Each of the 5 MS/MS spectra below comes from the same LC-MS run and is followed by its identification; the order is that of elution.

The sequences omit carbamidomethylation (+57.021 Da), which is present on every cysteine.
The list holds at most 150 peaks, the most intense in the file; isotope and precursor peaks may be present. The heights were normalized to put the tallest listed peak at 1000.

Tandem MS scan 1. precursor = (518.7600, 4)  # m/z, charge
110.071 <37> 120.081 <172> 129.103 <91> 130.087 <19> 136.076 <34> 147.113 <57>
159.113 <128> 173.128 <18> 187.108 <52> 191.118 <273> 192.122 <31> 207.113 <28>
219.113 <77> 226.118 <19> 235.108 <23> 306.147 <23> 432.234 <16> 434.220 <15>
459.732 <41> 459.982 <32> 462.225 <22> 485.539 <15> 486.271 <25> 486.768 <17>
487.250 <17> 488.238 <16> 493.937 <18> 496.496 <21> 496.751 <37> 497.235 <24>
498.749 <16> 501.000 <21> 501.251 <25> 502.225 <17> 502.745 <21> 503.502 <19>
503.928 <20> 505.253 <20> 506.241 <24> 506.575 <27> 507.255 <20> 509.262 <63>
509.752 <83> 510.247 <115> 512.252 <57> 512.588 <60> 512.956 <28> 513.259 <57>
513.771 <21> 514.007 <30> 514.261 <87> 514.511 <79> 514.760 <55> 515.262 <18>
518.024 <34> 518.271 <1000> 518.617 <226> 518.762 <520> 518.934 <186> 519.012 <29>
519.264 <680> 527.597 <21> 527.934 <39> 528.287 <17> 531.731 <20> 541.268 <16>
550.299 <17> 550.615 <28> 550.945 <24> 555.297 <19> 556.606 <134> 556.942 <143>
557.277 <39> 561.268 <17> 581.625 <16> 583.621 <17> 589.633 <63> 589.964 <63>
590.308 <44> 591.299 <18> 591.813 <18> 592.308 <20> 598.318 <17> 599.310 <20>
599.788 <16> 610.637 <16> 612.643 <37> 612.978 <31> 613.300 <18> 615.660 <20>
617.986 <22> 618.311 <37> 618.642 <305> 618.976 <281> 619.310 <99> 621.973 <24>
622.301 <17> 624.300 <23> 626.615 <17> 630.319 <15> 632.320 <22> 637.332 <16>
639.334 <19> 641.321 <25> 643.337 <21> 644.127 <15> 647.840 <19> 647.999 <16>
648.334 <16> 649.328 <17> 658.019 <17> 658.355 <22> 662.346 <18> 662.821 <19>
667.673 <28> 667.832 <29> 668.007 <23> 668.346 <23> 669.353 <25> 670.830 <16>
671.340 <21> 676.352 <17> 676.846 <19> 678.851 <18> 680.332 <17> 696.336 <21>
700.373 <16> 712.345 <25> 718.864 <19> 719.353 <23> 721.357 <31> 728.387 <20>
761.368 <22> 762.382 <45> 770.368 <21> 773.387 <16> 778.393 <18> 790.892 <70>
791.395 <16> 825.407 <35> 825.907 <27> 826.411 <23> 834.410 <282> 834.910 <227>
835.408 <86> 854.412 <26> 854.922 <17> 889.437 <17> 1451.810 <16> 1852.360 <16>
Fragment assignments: 110.071 [imm(H)]; 120.081 [imm(F)]; 129.103 [y1-H2O]; 130.087 [y1-NH3]; 147.113 [y1]; 159.113 [internal SV-CO]; 187.108 [internal SV]; 191.118 [a2]; 192.122 [a2 M+1]; 207.113 [internal FS-CO]; 219.113 [b2]; 235.108 [internal FS]; 306.147 [b3]; 434.220 [y4]; 501.000 [y18^4]; 501.251 [b14^3]; 514.261 [parent-H2O^4]; 514.511 [parent-NH3^4]; 514.760 [parent-NH3^4 M+1]; 518.762 [parent^4]; 519.012 [parent^4 M+1]; 527.597 [y14^3]; 527.934 [y14^3 M+1]; 556.606 [y15^3]; 556.942 [y15^3 M+1]; 557.277 [y15^3 M+2]; 589.633 [y16^3]; 589.964 [y16^3 M+1]; 618.642 [y17^3]; 618.976 [y17^3 M+1]; 619.310 [y17^3 M+2]; 641.321 [b12-H2O^2]; 667.673 [y18^3]; 668.007 [y18^3 M+1]; 668.346 [y18^3 M+2]; 718.864 [y12^2]; 762.382 [y13^2]; 773.387 [y7]; 790.892 [y14^2]; 791.395 [y14^2 M+1]; 825.407 [y15-H2O^2]; 825.907 [y15-H2O^2 M+1]; 826.411 [y15-H2O^2 M+2]; 834.410 [y15^2]; 834.910 [y15^2 M+1]; 835.408 [y15^2 M+2]; 854.412 [b16-H2O^2]
Rank 1: AFSVSGSLQRHETTHSAEK
Conf.: 99%
Theoretical neutral mass: 2071.0083 Da

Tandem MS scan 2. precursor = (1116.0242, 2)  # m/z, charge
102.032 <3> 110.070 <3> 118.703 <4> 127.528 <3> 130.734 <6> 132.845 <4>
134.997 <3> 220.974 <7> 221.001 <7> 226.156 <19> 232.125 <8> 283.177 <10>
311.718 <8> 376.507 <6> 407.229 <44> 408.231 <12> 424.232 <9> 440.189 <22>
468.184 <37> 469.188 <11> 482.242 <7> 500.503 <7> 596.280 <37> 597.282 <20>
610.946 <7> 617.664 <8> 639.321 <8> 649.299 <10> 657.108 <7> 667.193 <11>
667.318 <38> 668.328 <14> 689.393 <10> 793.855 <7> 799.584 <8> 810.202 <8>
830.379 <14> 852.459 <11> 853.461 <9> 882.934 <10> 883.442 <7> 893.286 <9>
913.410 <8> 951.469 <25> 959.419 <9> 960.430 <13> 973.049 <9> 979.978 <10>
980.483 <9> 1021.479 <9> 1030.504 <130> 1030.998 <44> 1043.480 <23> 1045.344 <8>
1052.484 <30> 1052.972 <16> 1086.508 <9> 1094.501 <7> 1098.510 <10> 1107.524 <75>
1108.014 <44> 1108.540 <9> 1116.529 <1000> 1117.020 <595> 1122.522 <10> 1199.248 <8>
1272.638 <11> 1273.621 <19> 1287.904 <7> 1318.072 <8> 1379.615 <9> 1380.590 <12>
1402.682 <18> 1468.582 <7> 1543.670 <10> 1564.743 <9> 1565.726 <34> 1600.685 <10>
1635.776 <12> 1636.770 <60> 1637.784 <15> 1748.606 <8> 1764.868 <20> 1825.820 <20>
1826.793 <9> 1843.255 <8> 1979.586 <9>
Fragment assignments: 110.070 [imm(H)]; 283.177 [internal GPK]; 407.229 [y3]; 408.231 [y3 M+1]; 424.232 [internal TGHK]; 440.189 [a5]; 468.184 [b5]; 469.188 [b5 M+1]; 596.280 [b6]; 597.282 [b6 M+1]; 639.321 [a7]; 649.299 [b7-H2O]; 667.318 [b7]; 689.393 [y6]; 830.379 [b8]; 852.459 [y7]; 853.461 [y7 M+1]; 959.419 [b9]; 1021.479 [y17-NH3^2]; 1107.524 [parent-NH3^2]; 1272.638 [y10]; 1564.743 [y12]; 1635.776 [y13]
Rank 1: GDTGHKAYEYQEYGPKPYK
Conf.: 90%
Theoretical neutral mass: 2230.0331 Da

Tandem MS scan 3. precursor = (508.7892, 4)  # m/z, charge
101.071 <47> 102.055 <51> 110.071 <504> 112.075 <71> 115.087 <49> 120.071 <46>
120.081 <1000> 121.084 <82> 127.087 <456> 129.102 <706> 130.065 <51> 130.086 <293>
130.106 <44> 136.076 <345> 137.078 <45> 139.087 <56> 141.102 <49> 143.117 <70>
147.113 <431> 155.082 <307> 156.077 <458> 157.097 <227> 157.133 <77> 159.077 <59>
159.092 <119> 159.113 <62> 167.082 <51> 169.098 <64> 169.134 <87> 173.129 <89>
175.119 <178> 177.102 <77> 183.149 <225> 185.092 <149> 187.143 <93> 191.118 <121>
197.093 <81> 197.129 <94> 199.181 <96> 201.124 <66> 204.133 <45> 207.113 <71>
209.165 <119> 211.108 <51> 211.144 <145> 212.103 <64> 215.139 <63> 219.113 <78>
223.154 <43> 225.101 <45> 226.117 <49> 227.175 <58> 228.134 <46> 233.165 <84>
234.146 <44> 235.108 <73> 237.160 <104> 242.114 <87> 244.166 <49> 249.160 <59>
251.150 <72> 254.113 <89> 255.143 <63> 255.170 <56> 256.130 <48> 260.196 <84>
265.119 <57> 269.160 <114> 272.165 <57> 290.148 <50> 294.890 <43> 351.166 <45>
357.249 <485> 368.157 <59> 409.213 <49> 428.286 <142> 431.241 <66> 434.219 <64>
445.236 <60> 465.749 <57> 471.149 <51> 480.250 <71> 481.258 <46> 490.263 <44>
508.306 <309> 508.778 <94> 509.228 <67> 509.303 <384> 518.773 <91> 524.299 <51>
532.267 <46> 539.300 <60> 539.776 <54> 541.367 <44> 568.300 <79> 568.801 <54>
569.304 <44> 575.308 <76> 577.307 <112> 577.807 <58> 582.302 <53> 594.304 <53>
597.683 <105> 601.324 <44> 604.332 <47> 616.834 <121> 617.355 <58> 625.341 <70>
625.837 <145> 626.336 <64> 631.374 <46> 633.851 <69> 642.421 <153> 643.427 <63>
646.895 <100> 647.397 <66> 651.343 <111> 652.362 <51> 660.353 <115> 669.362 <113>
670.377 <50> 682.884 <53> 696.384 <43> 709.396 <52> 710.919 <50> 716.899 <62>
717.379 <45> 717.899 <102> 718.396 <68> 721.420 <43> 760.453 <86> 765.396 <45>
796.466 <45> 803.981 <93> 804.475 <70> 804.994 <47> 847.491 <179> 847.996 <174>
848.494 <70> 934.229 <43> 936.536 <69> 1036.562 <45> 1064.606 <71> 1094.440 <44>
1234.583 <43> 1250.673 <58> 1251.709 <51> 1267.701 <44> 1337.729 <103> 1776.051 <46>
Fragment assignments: 101.071 [imm(Q)]; 110.071 [imm(H)]; 120.081 [imm(F)]; 121.084 [imm(F) M+1]; 127.087 [a2]; 129.102 [y1-H2O]; 130.086 [y1-NH3]; 130.106 [y1-H2O M+1]; 147.113 [y1]; 155.082 [b2]; 242.114 [b3]; 260.196 [y2]; 357.249 [y3]; 428.286 [y4]; 541.367 [y5]; 597.683 [y16^3]; 642.421 [y6]; 643.427 [y6 M+1]; 646.895 [y11^2]; 647.397 [y11^2 M+1]; 710.919 [y12^2]; 760.453 [y13^2]; 803.981 [y14^2]; 847.491 [y15^2]; 847.996 [y15^2 M+1]; 848.494 [y15^2 M+2]
Rank 1: GPSPSSVQPRHFLTLAPIK
Conf.: 99%
Theoretical neutral mass: 2031.1265 Da

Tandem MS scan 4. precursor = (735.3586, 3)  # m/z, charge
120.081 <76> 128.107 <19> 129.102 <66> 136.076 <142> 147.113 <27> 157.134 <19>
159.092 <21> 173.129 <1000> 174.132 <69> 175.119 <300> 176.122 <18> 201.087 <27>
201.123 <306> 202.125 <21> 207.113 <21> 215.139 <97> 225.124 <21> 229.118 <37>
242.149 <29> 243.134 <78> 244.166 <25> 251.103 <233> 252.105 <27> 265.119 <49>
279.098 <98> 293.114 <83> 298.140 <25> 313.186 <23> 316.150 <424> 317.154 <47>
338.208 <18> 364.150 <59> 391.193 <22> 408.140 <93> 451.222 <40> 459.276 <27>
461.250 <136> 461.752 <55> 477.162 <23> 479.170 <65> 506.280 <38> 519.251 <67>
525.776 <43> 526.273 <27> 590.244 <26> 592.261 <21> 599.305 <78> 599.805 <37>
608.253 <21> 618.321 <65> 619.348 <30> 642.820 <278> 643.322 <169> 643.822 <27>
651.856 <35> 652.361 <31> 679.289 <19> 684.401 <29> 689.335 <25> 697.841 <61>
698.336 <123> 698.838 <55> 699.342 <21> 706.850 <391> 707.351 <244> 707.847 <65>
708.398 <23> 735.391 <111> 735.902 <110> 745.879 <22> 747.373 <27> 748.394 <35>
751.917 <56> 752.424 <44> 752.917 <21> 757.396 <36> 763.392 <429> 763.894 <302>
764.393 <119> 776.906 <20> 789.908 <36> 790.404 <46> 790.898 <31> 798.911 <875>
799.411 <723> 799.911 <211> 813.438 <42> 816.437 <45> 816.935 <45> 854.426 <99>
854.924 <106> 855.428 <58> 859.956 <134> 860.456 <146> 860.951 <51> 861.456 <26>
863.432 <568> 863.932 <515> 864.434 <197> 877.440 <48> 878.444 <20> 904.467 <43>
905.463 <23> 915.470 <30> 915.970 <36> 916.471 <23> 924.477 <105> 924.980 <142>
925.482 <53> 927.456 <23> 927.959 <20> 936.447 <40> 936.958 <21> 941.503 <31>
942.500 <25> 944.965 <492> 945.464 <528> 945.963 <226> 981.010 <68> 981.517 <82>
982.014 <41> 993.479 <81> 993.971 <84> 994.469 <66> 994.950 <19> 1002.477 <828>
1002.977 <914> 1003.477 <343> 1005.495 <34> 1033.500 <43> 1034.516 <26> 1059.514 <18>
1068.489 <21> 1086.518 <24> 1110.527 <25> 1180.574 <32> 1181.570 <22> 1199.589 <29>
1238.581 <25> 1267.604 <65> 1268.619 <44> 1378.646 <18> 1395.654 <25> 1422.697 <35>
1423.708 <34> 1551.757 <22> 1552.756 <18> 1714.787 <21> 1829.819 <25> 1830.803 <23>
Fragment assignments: 120.081 [imm(F)]; 136.076 [imm(Y)]; 173.129 [a2]; 174.132 [a2 M+1]; 175.119 [y1]; 176.122 [y1 M+1]; 201.087 [internal EA]; 201.123 [b2]; 202.125 [b2 M+1]; 229.118 [internal LD]; 242.149 [internal LQ]; 251.103 [internal DY-CO]; 252.105 [internal DY-CO M+1]; 265.119 [internal YE-CO]; 279.098 [internal DY]; 293.114 [internal YE]; 298.140 [b3-H2O]; 313.186 [internal ALQ]; 316.150 [b3]; 317.154 [b3 M+1]; 364.150 [internal YEA]; 391.193 [y3]; 408.140 [internal DYE]; 461.250 [y8^2]; 461.752 [y8^2 M+1]; 519.251 [y5]; 525.776 [y9^2]; 526.273 [y9^2 M+1]; 590.244 [b5-H2O]; 599.305 [y10^2]; 599.805 [y10^2 M+1]; 608.253 [b5]; 618.321 [y6]; 642.820 [y11^2]; 643.322 [y11^2 M+1]; 643.822 [y11^2 M+2]; 679.289 [b6]; 697.841 [y12-H2O^2]; 698.336 [y12-NH3^2]; 698.838 [y12-NH3^2 M+1]; 699.342 [y12-NH3^2 M+2]; 706.850 [y12^2]; 707.351 [y12^2 M+1]; 707.847 [y12^2 M+2]; 757.396 [y7-NH3]; 763.392 [y13^2]; 763.894 [y13^2 M+1]; 764.393 [y13^2 M+2]; 789.908 [y14-H2O^2]; 790.404 [y14-NH3^2]; 790.898 [y14-NH3^2 M+1]; 798.911 [y14^2]; 799.411 [y14^2 M+1]; 799.911 [y14^2 M+2]; 854.426 [y15-H2O^2]; 854.924 [y15-H2O^2 M+1]; 855.428 [y15-H2O^2 M+2]; 863.432 [y15^2]; 863.932 [y15^2 M+1]; 864.434 [y15^2 M+2]; 904.467 [y8-NH3]; 905.463 [y8-NH3 M+1]; 936.447 [y16-NH3^2]; 944.965 [y16^2]; 945.464 [y16^2 M+1]; 945.963 [y16^2 M+2]; 993.479 [y17-H2O^2]; 1002.477 [y17^2]; 1002.977 [y17^2 M+1]; 1003.477 [y17^2 M+2]; 1033.500 [y9-NH3]; 1180.574 [y10-NH3]; 1181.570 [y10-NH3 M+1]; 1267.604 [y11-NH3]; 1395.654 [y12-NH3]
Rank 1: SLDYEALQSFEFRVGATDR
Conf.: 99%
Theoretical neutral mass: 2203.0546 Da

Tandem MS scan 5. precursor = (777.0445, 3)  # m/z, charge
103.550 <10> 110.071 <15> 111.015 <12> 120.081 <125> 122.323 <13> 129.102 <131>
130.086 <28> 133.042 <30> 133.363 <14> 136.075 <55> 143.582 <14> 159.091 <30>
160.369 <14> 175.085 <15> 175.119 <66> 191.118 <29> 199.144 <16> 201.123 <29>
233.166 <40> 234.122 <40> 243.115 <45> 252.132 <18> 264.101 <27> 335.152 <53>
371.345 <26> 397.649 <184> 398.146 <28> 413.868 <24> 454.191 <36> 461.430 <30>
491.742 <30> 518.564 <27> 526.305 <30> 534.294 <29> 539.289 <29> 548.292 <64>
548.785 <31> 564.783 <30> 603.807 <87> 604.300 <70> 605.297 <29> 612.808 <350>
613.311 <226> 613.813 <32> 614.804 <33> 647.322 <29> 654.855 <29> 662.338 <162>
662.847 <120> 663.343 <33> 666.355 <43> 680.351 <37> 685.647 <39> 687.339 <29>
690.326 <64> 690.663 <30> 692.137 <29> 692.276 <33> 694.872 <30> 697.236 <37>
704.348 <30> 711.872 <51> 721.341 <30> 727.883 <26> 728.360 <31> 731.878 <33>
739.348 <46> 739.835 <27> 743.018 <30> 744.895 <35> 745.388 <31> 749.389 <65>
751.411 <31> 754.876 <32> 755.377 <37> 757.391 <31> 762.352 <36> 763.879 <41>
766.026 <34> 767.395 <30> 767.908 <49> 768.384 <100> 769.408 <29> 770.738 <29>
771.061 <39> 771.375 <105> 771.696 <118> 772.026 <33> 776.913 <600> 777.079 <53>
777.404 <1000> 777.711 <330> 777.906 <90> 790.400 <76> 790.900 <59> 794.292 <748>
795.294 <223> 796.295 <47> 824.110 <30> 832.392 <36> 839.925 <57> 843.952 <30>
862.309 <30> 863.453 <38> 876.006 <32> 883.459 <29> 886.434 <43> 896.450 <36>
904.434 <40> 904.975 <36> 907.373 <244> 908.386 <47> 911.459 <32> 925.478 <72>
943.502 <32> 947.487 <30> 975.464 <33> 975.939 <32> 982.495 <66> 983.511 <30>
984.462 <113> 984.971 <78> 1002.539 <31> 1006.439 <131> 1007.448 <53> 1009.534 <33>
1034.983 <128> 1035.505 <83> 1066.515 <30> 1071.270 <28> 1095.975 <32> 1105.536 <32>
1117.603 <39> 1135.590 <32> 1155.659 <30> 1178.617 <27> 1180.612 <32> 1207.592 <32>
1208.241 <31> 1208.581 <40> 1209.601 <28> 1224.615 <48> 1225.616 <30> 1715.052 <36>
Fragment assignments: 120.081 [imm(F)]; 133.042 [imm(C(cam))]; 175.119 [y1]; 199.144 [internal VV]; 201.123 [internal SL]; 335.152 [y2]; 397.649 [y6^2]; 454.191 [y7^2]; 491.742 [b8^2]; 539.289 [b9-H2O^2]; 548.292 [b9^2]; 603.807 [b10-H2O^2]; 604.300 [b10-NH3^2]; 612.808 [b10^2]; 613.311 [b10^2 M+1]; 613.813 [b10^2 M+2]; 662.338 [b11^2]; 697.236 [y5]; 711.872 [b12^2]; 751.411 [b6]; 771.375 [parent-NH3^3]; 794.292 [y6]; 795.294 [y6 M+1]; 796.295 [y6 M+2]; 907.373 [y7]; 911.459 [b7]; 982.495 [b8]; 1006.439 [y8]; 1007.448 [y8 M+1]; 1207.592 [b10-NH3]; 1224.615 [b10]; 1225.616 [b10 M+1]
Rank 1: QSLKFFCALEVVLPSCDCR
Conf.: 99%
Theoretical neutral mass: 2328.1065 Da

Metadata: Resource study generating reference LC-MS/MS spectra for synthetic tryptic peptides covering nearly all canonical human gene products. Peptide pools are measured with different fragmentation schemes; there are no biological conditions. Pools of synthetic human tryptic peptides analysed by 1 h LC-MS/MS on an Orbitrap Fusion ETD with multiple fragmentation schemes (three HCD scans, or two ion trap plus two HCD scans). Sample details: run type: standard. Fragmentation: HCD. The peptides are synthetic standards.